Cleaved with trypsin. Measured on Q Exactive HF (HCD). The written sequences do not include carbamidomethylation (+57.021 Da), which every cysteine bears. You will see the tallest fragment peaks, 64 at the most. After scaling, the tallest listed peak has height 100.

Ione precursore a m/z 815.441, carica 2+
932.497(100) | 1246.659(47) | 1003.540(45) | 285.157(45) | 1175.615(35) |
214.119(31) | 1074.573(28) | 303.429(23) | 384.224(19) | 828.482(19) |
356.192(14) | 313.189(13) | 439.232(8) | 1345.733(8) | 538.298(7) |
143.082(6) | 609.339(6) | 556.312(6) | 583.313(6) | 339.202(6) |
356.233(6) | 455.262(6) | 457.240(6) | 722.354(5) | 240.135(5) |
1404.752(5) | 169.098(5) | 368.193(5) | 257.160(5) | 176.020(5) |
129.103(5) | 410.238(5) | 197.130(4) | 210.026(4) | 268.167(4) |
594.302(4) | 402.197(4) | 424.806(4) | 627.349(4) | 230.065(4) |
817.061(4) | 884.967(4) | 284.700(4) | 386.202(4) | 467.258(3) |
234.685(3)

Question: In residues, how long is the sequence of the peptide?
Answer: 18 residues long.

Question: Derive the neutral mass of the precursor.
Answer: Multiplying (m/z − 1.00728) by 2 gives a neutral mass of 1628.867 Da.

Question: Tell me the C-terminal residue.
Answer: R = arginine.

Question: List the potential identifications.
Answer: {"AAAAVATAAPLGASGFQR": "99%"}

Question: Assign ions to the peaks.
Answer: 143.082 b2, 169.098 int(AP), 214.119 b3, 240.135 int(AAP), 257.160 a4, 268.167 int(PLG), 285.157 b4, 313.189 int(AAAV), 339.202 int(APLG), 356.233 a5, 384.224 b5, 455.262 b6, 538.298 b7-18, 556.312 b7, 594.302 y5, 609.339 b8-18, 627.349 b8, 722.354 y7, 932.497 y9, 1003.540 y10, 1074.573 y11, 1175.615 y12, 1246.659 y13, 1345.733 y14

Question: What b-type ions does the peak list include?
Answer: b2, b3, b4, b5, b6, b7 and b8.

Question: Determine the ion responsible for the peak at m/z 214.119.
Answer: At m/z 214.119: b3, corresponding to the first 3 residues (AAA), charge 1+.

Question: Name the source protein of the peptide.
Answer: LEM domain-containing protein (Dvir\GJ22457, B4LNL8), residues 299 to 316.